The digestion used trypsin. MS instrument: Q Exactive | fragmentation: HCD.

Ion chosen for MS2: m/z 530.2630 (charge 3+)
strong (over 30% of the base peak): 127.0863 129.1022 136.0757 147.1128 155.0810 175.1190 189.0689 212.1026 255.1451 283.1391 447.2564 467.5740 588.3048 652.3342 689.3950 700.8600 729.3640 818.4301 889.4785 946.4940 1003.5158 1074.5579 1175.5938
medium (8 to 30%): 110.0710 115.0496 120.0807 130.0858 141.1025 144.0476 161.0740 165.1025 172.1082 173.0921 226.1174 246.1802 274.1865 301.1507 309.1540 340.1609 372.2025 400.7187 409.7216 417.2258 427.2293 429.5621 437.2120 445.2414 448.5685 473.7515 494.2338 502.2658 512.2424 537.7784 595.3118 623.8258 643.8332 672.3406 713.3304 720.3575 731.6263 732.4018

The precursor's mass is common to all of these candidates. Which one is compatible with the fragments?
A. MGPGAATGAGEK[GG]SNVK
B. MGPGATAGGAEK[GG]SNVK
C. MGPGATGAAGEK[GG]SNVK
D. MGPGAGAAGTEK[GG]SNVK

B fits best.

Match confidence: secure, 99%
Interpreted peaks:
- 115.05: int. GG
- 127.09: int. GP-28
- 129.10: y1-18
- 130.09: y1-17
- 147.11: y1
- 155.08: int. GP
- 161.07: a2
- 173.09: int. AT
- 189.07: b2
- 212.10: int. GPG
- 226.12: int. PGA
- 246.18: y2
- 283.14: int. GPGA
- 301.15: int. SNV
- 400.72: y6-18(2+)
- 409.72: y6(2+)
- 445.24: y7(2+)
- 447.26: y4
- 467.57: y14(3+)
- 473.75: y8(2+)
- 502.27: y9(2+)
- 537.78: y10(2+)
- 588.30: y11(2+)
- 623.83: y12(2+)
- 652.33: y13(2+)
- 689.40: y5
- 700.86: y14(2+)
- 713.33: b15-17(2+)
- 720.36: y15-18(2+)
- 729.36: y15(2+)
- 818.43: y6
- 889.48: y7
- 946.49: y8
- 1003.52: y9
- 1074.56: y10
- 1175.59: y11